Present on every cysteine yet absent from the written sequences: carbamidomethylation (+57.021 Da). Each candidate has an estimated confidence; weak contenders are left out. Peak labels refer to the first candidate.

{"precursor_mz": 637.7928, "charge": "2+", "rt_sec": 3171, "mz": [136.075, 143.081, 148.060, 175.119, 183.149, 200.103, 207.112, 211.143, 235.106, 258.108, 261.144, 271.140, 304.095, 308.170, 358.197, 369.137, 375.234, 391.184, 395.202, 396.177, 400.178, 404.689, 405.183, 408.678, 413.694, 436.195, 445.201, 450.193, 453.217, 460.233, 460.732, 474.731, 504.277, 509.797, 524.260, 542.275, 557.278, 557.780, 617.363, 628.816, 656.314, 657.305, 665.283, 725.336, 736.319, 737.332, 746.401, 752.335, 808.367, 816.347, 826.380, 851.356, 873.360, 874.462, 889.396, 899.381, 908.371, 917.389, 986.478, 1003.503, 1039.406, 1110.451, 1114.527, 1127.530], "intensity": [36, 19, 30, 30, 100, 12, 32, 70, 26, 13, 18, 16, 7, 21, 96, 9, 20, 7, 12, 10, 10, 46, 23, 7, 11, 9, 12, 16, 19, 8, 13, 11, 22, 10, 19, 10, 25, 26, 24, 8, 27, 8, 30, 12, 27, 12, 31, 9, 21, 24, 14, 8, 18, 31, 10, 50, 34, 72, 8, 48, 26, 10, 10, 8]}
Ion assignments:
358.197,y3
917.389,b8
899.381,b8-H2O
148.060,y1
656.314,b6
816.347,b7
308.170,b3
524.260,b5-H2O
261.144,y2
450.193,b8-H2O++
395.202,b4
542.275,b5
889.396,a8
1127.530,b10
408.678,b7++
Call: VAHSFNCTPIE 99%
Modified residues: only the fixed ones
Molecular formula: C55H83N15O18S
Intensity explained: 29%
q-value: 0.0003
Organism: Cricetulus griseus
Precursor neutral mass: 1273.571 Da
Termini: one end was not made by the enzyme

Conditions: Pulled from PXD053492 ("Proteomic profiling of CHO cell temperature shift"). Source organism: Cricetulus griseus. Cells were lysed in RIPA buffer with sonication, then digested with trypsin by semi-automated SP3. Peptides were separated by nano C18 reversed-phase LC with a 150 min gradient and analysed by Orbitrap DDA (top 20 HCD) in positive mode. Sample conditions: strain: CHO-K1 (monoclonal antibody producing); material: cells; medium: SFM-II; treatment: temperature shift to 31 °C. Digested with trypsin. Mass spectrometer: Orbitrap Eclipse. Fragmentation method: HCD.